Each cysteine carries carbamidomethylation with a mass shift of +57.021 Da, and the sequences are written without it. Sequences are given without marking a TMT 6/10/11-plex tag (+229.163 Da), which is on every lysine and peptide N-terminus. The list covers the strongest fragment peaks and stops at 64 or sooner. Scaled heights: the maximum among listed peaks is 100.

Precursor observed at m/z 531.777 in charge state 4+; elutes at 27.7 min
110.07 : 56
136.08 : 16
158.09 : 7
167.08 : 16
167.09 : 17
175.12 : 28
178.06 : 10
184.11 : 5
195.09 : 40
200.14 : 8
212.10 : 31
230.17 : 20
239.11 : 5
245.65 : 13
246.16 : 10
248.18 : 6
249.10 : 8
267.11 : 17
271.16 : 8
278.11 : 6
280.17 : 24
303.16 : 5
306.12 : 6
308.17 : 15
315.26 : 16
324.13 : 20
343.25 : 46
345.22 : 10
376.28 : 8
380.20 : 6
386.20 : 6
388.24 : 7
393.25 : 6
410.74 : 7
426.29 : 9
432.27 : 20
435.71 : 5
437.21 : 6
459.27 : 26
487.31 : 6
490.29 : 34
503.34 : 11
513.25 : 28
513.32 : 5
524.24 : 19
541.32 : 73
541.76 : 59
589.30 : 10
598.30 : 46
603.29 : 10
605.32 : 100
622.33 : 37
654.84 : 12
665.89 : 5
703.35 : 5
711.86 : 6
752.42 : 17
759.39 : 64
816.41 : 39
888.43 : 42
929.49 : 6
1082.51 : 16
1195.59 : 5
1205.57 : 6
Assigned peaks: 175.12 (y1) | 246.16 (y2) | 345.22 (y3) | 459.27 (y4) | 622.33 (y5) | 759.39 (y6) | 380.20 (y6++) | 888.43 (y7) | 513.25 (y8++) | 1082.51 (y9) | 541.76 (y9++) | 1195.59 (y10) | 598.30 (y10++) | 654.84 (y11++) | 711.86 (y12++) | 343.25 (b1) | 490.29 (b2) | 605.32 (b3) | 816.41 (b5) | 929.49 (b6) | 158.09 (y1-NH3) | 435.71 (y7-H2O++) | 589.30 (y10-H2O++) | 703.35 (y12-NH3++) | 426.29 (b2-CH4SO) | 541.32 (b3-CH4SO) | 752.42 (b5-CH4SO) | 315.26 (a1) | 167.09 (internal-GH-CO) | 184.11 (internal-PN-CO) | 195.09 (internal-GH) | 212.10 (internal-PN) | 239.11 (internal-HE-CO) | 249.10 (internal-HE-H2O) | 267.11 (internal-HE) | 278.11 (internal-YN) | 306.12 (internal-GHE-H2O) | 308.17 (internal-IGH) | 324.13 (internal-GHE) | 437.21 (internal-IGHE) | 110.07 (imm(H)) | 136.08 (imm(Y)) | 230.17 (intact tag)
Possible peptides:
- IM[Oxidation]DPNIIGHEHYNVAR | secure
Molecular formula: C90[13C]4H147N26[15N]O27S
Cleavages seen: 15 of 15
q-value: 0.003
Stretches of unproven order: none

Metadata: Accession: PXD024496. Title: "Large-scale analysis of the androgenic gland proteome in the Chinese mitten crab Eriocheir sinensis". Organism of origin: Eriocheir sinensis. Sample details: material: androgenic gland. The protein sample was treated with trypsin for digestion. The peptide ions were fragmented by HCD; the mass spectrometer was Q Exactive HF.